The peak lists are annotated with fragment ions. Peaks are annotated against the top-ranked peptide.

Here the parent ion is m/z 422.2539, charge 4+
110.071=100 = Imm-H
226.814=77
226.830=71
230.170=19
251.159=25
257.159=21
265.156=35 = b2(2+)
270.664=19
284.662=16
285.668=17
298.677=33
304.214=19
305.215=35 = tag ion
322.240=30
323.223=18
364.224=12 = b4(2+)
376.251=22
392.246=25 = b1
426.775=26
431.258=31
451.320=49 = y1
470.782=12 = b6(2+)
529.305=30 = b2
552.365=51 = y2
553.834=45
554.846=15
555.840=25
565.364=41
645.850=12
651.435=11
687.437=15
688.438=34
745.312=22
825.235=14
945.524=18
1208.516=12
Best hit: [TMTpro]-SHVVVNGHTK[TMTpro]
Confidence: near certain
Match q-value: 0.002 | Residues the ladder does not order: V5-N6, G7-H8

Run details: The peptides come from proteins digested with trypsin. Measurements were performed with Orbitrap Fusion Lumos as the instrument.